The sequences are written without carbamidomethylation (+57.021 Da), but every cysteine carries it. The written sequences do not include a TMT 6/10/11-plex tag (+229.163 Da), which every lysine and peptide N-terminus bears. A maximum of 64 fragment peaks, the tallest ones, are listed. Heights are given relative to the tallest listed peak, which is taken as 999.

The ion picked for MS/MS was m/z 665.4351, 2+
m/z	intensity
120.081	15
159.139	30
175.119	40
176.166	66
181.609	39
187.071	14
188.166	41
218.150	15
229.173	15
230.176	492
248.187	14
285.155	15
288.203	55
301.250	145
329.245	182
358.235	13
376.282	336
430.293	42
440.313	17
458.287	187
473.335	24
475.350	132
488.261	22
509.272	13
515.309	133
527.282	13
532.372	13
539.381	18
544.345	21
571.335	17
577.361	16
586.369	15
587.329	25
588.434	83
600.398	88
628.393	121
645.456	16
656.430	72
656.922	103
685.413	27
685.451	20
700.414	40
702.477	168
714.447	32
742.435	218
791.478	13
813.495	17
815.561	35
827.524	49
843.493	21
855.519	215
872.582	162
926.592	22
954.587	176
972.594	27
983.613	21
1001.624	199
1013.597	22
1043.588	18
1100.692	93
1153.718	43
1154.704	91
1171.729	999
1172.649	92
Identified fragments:
- 376.282: y1
- 742.435: b5
- 855.519: b6
- 1001.624: y7
- 458.287: b2
- 329.245: b1
- 954.587: b7
- 702.477: y4
- 872.582: y6
- 301.250: a1
- 515.309: b3
- 475.350: y2
- 628.393: b4
- 656.922: prec-NH3^2+
- 600.398: a4
- 588.434: y3
- 656.430: prec-H2O^2+
- 827.524: a6
- 430.293: a2
- 815.561: y5
- 926.592: a7
- 983.613: y7-H2O
- 685.451: y4-NH3
- 187.071: internal EG
Interpretation: VEGINLVK
Confidence in the match: 99%
PTMs: only the fixed ones | Calculated monoisotopic mass: 1328.8433 Da | Mass error: +9.3 ppm | Backbone bonds with an ion: 7 of 7 | Peptide ends: one end was not made by the enzyme

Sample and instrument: Species of origin: Escherichia coli. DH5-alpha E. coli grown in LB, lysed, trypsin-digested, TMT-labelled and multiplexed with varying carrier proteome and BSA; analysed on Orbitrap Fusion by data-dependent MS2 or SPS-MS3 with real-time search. Proteins were subjected to digestion with trypsin. For these measurements the instrument was Orbitrap Fusion and fragmentation was done by HCD.